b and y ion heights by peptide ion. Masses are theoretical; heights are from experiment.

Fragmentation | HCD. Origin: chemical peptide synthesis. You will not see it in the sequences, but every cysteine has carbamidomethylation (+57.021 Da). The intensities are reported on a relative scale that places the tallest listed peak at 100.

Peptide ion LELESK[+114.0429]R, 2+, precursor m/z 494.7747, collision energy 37
175.12, 18 y1
243.13, 43 b2
356.22, 2 b3
417.26, 5 y2
504.29, 43 y3
633.33, 54 y4
746.42, 100 y5
875.46, 32 y6

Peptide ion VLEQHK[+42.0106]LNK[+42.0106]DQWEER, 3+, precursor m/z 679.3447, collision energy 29
175.12, 26 y1
213.16, 69 b2
304.16, 52 y2
342.20, 8 b3
374.17, 2 y5(2+)
389.22, 6 b6(2+)
433.20, 50 y3
470.26, 2 b4
502.78, 5 b8(2+)
516.74, 12 y7(2+)
587.83, 28 b9(2+)
607.32, 12 b5
619.28, 98 y4
630.30, 2 y9(2+)
645.35, 15 b10(2+)
709.38, 2 b11(2+)
715.36, 2 y10(2+)
747.34, 87 y5
777.43, 36 b6
783.89, 34 y11(2+)
802.41, 2 b12(2+)
847.92, 9 y12(2+)
862.37, 100 y6
890.51, 34 b7
912.44, 68 y13(2+)
931.46, 7 b14(2+)
968.98, 51 y14(2+)
1004.55, 30 b8
1032.47, 38 y7
1146.52, 51 y8
1174.66, 7 b9
1259.60, 19 y9
1289.68, 9 b10
1417.74, 2 b11
1429.71, 10 y10

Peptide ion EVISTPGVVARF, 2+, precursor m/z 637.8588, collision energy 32
166.09, 3 y1
229.12, 33 b2
322.19, 2 y2
342.20, 5 b3
373.22, 13 y7(2+)
423.75, 4 y8(2+)
429.23, 2 b4
492.29, 8 y4
591.36, 3 y5
648.38, 9 y6
745.44, 100 y7
846.48, 15 y8
933.52, 47 y9
1046.60, 21 y10

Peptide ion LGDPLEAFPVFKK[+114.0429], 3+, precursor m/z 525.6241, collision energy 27
171.11, 3 b2
286.14, 7 b3
366.72, 70 y5(2+)
383.19, 2 b4
389.25, 5 y2
440.26, 9 y6(2+)
496.28, 4 b5
536.32, 27 y3
625.32, 17 b6
635.39, 14 y4
645.37, 11 y10(2+)
696.36, 65 b7
702.88, 3 y11(2+)
731.39, 4 y12(2+)
732.44, 100 y5
843.42, 24 b8
879.51, 6 y6
950.55, 4 y7
1079.59, 4 y8

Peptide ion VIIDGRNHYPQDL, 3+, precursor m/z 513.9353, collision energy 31
132.10, 19 y1
213.16, 34 b2
247.13, 10 y2
375.19, 3 y3
453.25, 5 b8(2+)
472.24, 62 y4
534.78, 6 b9(2+)
550.27, 22 y9(2+)
583.31, 4 b10(2+)
607.78, 22 y10(2+)
635.30, 13 y5
647.34, 5 b11(2+)
664.32, 100 y11(2+)
704.85, 20 b12(2+)
905.50, 6 b8
1068.56, 8 b9

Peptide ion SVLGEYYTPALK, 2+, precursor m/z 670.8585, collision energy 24
147.11, 5 y1
187.11, 64 b2
260.20, 3 y2
300.19, 27 b3
331.23, 1 y3
357.21, 9 b4
428.29, 35 y4
486.26, 13 b5
492.76, 4 y8(2+)
521.27, 1 y9(2+)
529.33, 24 y5
577.81, 79 y10(2+)
627.34, 2 y11(2+)
649.32, 6 b6
692.40, 43 y6
812.38, 3 b7
855.46, 58 y7
913.43, 3 b8
984.50, 22 y8
1041.53, 100 y9
1154.61, 52 y10
1194.60, 2 b11

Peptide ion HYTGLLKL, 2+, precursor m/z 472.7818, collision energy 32
132.10, 15 y1
260.20, 56 y2
301.13, 83 b2
373.28, 8 y3
402.18, 8 b3
407.23, 14 b7(2+)
459.20, 21 b4
543.39, 3 y5
572.28, 100 b5
644.43, 12 y6
685.37, 64 b6
807.50, 13 y7
813.46, 3 b7